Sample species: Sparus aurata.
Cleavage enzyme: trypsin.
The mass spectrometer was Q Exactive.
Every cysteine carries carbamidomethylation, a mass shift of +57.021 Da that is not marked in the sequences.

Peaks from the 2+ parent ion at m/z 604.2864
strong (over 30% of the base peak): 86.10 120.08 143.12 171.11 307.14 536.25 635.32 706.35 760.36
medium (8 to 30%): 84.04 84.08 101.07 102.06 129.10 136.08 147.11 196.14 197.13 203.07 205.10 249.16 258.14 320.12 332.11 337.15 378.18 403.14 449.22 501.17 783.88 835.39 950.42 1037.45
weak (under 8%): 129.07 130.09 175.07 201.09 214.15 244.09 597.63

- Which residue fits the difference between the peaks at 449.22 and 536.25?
  gap=87.03; residue=serine (S); residue mass=87.03

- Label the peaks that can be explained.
  147.11 y1; 307.14 y2; 378.18 y3; 449.22 y4; 536.25 y5; 635.32 y6; 706.35 y7; 835.39 y8; 950.42 y9; 1037.45 y10; 171.11 b2; 258.14 b3; 129.10 y1-H2O; 130.09 y1-NH3; 143.12 a2; 175.07 internal SD-CO; 201.09 internal EA; 203.07 internal SD; 332.11 internal SDE; 403.14 internal SDEA; 84.04 imm E-H2O; 84.08 imm K-NH3; 86.10 imm L/I; 102.06 imm E

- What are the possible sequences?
  GLSDEAVSAACK
Chance of being right: 99%

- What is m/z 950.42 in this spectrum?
  The ion at m/z 950.42 is y9, corresponding to the last 9 residues (DEAVSAACK), charge 1+.

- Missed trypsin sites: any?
  No.

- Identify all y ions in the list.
  y1, y2, y3, y4, y5, y6, y7, y8, y9 and y10.